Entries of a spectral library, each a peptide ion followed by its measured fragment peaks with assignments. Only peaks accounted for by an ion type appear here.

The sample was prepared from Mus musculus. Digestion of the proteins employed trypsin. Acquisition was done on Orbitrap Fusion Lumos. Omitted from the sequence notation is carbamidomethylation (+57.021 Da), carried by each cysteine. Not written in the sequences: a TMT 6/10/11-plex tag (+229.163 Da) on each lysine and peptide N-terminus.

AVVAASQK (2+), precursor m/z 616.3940
<pre>
171.113 / 2 int. VA;
230.170 / 100 cleaved tag;
270.182 / 2 int. VVA;
273.213 / 17 a1;
301.208 / 37 b1;
372.281 / 14 a2;
376.277 / 28 y1;
400.276 / 39 b2;
471.350 / 3 a3;
487.308 / 4 y2-NH3;
499.345 / 29 b3;
504.336 / 14 y2;
570.382 / 21 b4;
591.367 / 15 y3;
641.420 / 15 b5;
662.405 / 19 y4;
728.453 / 7 b6;
733.442 / 20 y5;
832.510 / 14 y6;
856.511 / 4 b7;
931.578 / 11 y7
</pre>
Chance of being right: 99%

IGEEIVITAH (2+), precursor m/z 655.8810
<pre>
156.077 / 100 y1;
185.165 / 2 int. IV-CO;
187.072 / 1 int. GE;
197.129 / 5 int. IT-H2O;
209.104 / 7 y2-H2O;
213.160 / 1 int. IV;
215.140 / 2 int. IT;
227.114 / 22 y2;
230.171 / 28 cleaved tag;
310.152 / 1 y3-H2O;
315.260 / 7 a1;
316.115 / 2 int. GEE;
328.162 / 7 y3;
343.255 / 10 b1;
400.276 / 4 b2;
429.199 / 1 int. GEEI;
441.246 / 2 y4;
501.324 / 4 a3;
529.319 / 17 b3;
630.367 / 12 a4;
658.362 / 77 b4;
743.452 / 16 a5;
753.434 / 1 b5-H2O;
771.446 / 71 b5;
842.519 / 7 a6;
870.514 / 40 b6;
955.604 / 1 a7;
983.598 / 8 b7;
1066.635 / 5 b8-H2O;
1084.646 / 2 b8
</pre>
Chance of being right: 99%

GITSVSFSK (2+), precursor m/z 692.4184
<pre>
120.081 / 9 immonium F;
230.171 / 100 cleaved tag;
259.197 / 5 a1;
287.192 / 22 b1;
372.282 / 20 a2;
376.277 / 31 y1;
400.276 / 16 b2;
463.309 / 16 y2;
473.329 / 5 a3;
483.314 / 2 b3-H2O;
501.324 / 13 b3;
560.361 / 6 a4;
570.347 / 8 b4-H2O;
588.357 / 23 b4;
610.378 / 9 y3;
659.430 / 10 a5;
669.415 / 4 b5-H2O;
679.400 / 3 y4-H2O;
683.413 / 2 parent-H2O++;
687.425 / 11 b5;
697.410 / 20 y4;
746.464 / 2 a6;
756.448 / 4 b6-H2O;
774.458 / 13 b6;
796.479 / 7 y5;
883.510 / 9 y6;
893.532 / 4 a7;
903.516 / 4 b7-H2O;
921.526 / 4 b7;
984.558 / 10 y7;
1008.557 / 3 b8;
1097.646 / 3 y8
</pre>
Chance of being right: 99%

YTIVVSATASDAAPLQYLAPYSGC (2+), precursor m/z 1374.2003
<pre>
136.076 / 28 immonium Y;
141.103 / 12 int. AP-CO;
169.097 / 12 int. AP;
179.049 / 40 y1;
183.149 / 18 int. PL-CO;
211.144 / 18 int. PL;
230.171 / 32 cleaved tag;
233.129 / 58 int. PY-CO;
236.070 / 35 y2;
261.124 / 44 int. PY;
308.127 / 12 int. YSG;
323.103 / 25 y3;
339.203 / 41 int. PLQ;
348.157 / 11 int. PYS;
393.234 / 24 b1;
486.166 / 15 y4;
494.281 / 44 b2;
579.371 / 22 a3;
583.218 / 49 y5;
589.355 / 10 b3-H2O;
607.366 / 100 b3;
706.434 / 85 b4;
805.502 / 61 b5;
892.533 / 26 b6;
945.562 / 26 b7-H2O;
963.569 / 11 b7;
1337.715 / 24 b11
</pre>
Chance of being right: 99%

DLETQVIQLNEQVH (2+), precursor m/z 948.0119
<pre>
156.077 / 99 y1;
228.133 / 10 int. QV;
230.171 / 33 cleaved tag;
244.092 / 11 int. NE;
345.197 / 32 b1;
366.176 / 9 y3-NH3;
458.281 / 11 b2;
587.324 / 27 b3;
670.362 / 13 b4-H2O;
688.373 / 20 b4;
788.434 / 23 a5;
798.420 / 17 b5-H2O;
816.430 / 100 b5;
887.505 / 15 a6;
915.498 / 63 b6;
1028.584 / 24 b7
</pre>
Chance of being right: 99%

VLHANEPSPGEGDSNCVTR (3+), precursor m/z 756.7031
<pre>
155.082 / 10 int. PG;
175.119 / 24 y1;
230.170 / 50 cleaved tag;
244.093 / 11 int. NE;
290.195 / 74 b3++;
301.244 / 18 a1;
325.713 / 16 b4++;
329.239 / 40 b1;
382.735 / 50 b5++;
442.323 / 100 b2;
447.255 / 28 b6++;
551.388 / 16 a3;
579.382 / 43 b3;
596.255 / 11 y11++;
650.418 / 20 b4;
736.341 / 46 y6;
764.461 / 20 b5;
865.509 / 18 a6;
893.504 / 15 b6;
908.389 / 24 y8;
1037.432 / 20 y9;
1094.452 / 52 y10;
1191.506 / 50 y11;
1278.530 / 10 y12;
1375.586 / 24 y13
</pre>
Chance of being right: 99%